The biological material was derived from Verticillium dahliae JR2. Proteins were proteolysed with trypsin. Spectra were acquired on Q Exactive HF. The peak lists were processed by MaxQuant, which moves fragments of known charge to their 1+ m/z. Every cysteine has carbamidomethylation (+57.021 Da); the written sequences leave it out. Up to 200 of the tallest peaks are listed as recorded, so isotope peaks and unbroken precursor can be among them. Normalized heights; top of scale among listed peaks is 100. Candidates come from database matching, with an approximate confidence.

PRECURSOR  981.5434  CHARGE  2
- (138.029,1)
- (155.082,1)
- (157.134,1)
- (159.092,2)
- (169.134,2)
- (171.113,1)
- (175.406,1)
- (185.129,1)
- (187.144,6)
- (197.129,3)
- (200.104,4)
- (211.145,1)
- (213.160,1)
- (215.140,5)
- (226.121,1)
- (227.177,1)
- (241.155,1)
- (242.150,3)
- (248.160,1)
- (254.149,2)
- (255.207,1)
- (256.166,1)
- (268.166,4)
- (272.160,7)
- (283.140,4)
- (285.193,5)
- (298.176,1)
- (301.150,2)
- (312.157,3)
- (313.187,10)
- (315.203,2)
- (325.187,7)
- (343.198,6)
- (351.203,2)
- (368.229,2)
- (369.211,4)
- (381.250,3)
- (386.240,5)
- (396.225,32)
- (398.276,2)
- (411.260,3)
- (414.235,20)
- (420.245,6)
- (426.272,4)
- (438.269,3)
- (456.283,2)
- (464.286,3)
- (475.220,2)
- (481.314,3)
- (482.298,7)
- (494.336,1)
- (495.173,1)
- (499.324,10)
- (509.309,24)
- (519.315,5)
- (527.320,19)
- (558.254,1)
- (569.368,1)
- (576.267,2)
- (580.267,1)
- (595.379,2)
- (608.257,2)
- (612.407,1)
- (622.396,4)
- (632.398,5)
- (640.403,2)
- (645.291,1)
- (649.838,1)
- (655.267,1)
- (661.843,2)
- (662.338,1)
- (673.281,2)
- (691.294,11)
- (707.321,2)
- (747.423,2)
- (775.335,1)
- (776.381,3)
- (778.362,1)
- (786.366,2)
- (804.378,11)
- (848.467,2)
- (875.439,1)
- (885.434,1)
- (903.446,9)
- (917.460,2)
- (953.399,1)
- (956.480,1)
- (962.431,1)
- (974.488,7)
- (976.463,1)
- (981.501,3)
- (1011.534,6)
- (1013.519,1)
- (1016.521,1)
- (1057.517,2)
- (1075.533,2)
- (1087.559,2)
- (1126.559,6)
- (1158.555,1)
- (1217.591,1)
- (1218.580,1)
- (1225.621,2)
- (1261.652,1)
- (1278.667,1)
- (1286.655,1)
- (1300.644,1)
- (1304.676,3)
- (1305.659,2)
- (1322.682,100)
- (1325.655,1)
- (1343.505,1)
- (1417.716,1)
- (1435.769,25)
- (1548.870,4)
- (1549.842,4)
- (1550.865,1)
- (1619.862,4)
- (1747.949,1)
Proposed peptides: {"TLGAAIIPVDYTDIVATTK": 0.99}
Modifications: none
Chemical formula: C89H148N20O29
Share of listed intensity explained: 73%
Bonds covered: 15 of 18
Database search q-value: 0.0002
Organism: Verticillium dahliae
Residues whose order the peaks leave open: T1-L2, A16-T17, T18-K19
Fragment matches: 157.13 is int. AI-CO, 171.11 is int. LG, 185.13 is int. AI, 187.14 is a2, 197.13 is b2-H2O, 200.10 is int. GAA, 211.15 is int. IP, 213.16 is int. IV, 215.14 is b2, 227.18 is int. II, 242.15 is int. LGA, 248.16 is y2, 254.15 is b3-H2O, 256.17 is int. AAI, 272.16 is b3, 312.16 is int. PVD, 313.19 is int. LGAA, 315.20 is a4, 325.19 is b4-H2O, 343.20 is b4, 386.24 is a5, 396.23 is b5-H2O, 414.24 is b5, 420.25 is y4, 475.22 is int. PVDY, 495.17 is int. DYTD, 499.32 is a6, 509.31 is b6-H2O, 519.32 is y5, 527.32 is b6, 576.27 is int. PVDYT, 612.41 is a7, 622.40 is b7-H2O, 632.40 is y6, 640.40 is b7, 661.84 is y12^2+, 691.29 is int. PVDYTD, 747.42 is y7, 848.47 is y8, 1011.53 is y9, 1126.56 is y10, 1225.62 is y11, 1304.68 is y12-H2O, 1305.66 is y12-NH3, 1322.68 is y12, 1435.77 is y13, 1548.87 is y14, 1747.95 is y17